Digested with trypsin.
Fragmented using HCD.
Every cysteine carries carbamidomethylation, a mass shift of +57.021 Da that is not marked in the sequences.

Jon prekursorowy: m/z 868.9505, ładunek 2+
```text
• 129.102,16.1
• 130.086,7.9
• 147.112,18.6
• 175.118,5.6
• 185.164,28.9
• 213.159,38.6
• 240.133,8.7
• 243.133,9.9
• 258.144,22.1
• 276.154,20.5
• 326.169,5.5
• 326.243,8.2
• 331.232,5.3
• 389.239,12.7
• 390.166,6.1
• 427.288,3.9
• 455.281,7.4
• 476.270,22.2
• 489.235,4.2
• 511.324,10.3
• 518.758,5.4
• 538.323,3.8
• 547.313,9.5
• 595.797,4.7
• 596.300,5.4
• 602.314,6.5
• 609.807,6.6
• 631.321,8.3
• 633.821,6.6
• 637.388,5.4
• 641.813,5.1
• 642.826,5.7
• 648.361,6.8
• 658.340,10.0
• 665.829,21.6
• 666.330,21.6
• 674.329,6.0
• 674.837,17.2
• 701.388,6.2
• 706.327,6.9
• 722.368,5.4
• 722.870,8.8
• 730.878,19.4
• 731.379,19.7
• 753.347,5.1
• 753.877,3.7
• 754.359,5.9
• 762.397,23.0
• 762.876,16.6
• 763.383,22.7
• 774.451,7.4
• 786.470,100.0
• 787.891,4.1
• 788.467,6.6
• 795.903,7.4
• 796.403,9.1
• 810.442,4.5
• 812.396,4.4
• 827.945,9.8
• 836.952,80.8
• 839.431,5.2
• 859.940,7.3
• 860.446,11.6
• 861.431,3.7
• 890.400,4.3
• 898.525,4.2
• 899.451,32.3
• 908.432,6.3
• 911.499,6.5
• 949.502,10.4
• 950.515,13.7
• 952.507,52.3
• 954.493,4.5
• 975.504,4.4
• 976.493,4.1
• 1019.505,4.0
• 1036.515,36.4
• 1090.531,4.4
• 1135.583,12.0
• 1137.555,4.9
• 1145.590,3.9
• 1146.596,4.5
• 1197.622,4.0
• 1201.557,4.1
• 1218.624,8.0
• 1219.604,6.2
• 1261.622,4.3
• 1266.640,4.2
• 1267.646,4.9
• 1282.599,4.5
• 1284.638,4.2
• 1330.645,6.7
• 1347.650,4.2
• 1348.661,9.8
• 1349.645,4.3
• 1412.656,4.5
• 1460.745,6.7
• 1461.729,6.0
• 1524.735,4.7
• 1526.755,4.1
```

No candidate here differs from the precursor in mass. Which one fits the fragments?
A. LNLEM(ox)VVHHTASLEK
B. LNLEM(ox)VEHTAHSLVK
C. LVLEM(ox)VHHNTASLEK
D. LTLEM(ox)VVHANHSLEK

Selected: C, LVLEM(ox)VHHNTASLEK. Matched b and y ions stand at 17 for A, 4 for B, 31 for C and 12 for D.

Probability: 0.99
Annotation: 129.102 is y1-H2O; 130.086 is y1-NH3; 147.112 is y1; 185.164 is a2; 213.159 is b2; 243.133 is int(LE); 258.144 is y2-H2O; 276.154 is y2; 326.243 is b3; 389.239 is y3; 390.166 is int(LEM(ox)); 427.288 is a4; 455.281 is b4; 476.270 is y4; 489.235 is int(VLEM(ox)); 518.758 is y9++; 538.323 is b5-CH4SO; 547.313 is y5; 595.797 is b10++; 596.300 is b10++ isotope; 602.314 is b5; 631.321 is b11++; 637.388 is b6-CH4SO; 641.813 is y11++; 648.361 is y6; 665.829 is b12-H2O++; 666.330 is b12-NH3++; 674.837 is b12++; 701.388 is b6; 706.327 is y12++; 722.368 is b13-H2O++; 722.870 is b13-NH3++; 730.878 is y13-CH4SO++; 731.379 is b13++; 753.877 is y13-H2O++; 754.359 is y13-NH3++; 762.397 is y7; 762.876 is y13++; 763.383 is y13++ isotope; 774.451 is b7-CH4SO; 795.903 is b14++; 796.403 is b14++ isotope; 812.396 is y14++; 836.952 is p-CH4SO++; 859.940 is p-H2O++; 860.446 is p-NH3++; 899.451 is y8; 975.504 is b8; 1019.505 is y9-NH3; 1036.515 is y9; 1135.583 is y10; 1218.624 is y11-CH4SO; 1261.622 is b11; 1282.599 is y11; 1330.645 is b12-H2O; 1348.661 is b12; 1460.745 is y13-CH4SO; 1461.729 is b13; 1524.735 is y13